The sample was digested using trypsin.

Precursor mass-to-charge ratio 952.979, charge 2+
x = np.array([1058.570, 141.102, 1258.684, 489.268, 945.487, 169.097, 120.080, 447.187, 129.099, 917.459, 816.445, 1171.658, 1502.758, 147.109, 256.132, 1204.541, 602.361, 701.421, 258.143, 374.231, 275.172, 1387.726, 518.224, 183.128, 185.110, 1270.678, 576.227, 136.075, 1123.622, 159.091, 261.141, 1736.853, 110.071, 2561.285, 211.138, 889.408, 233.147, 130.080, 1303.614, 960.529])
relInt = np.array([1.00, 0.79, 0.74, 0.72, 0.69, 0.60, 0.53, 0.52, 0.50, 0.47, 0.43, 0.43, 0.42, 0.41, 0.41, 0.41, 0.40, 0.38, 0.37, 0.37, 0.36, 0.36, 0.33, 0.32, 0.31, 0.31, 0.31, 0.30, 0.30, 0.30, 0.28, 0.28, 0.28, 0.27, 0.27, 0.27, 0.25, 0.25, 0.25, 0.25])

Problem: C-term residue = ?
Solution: K, lysine.

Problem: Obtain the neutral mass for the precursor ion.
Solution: Result 1903.943 Da; calc: (m/z − 1.00728) × 2.

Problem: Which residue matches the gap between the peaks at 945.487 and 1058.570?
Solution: Difference 113.083, in line with leucine or isoleucine (L/I) (residue mass 113.084).

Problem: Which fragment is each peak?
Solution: Imm-F = 120.08; a2 = 141.10; b2 = 169.10; b3 = 256.13; y2-NH3 = 258.14; y2 = 275.17; internal-PSFD = 447.19; y4 = 489.27; b5 = 518.22; internal-PSFDE = 576.23; y5 = 602.36; y6 = 701.42; y7 = 816.45; y16²⁺ = 917.46; y8 = 945.49; y9 = 1058.57; y10 = 1171.66; b11 = 1204.54; y11 = 1258.68; b12 = 1303.61; y12 = 1387.73; y13 = 1502.76; y15 = 1736.85

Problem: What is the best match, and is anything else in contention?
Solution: APSFDESLLEDVIDVQK
ID confidence: 0.99

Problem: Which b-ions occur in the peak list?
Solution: b2, b3, b5, b11 and b12.

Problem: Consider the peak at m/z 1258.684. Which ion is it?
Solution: Assignment for m/z 1258.684: y11, i.e. the last 11 residues (SLLEDVIDVQK), charge 1+.

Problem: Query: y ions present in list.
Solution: y2, y4, y5, y6, y7, y8, y9, y10, y11, y12, y13, y15 and y16.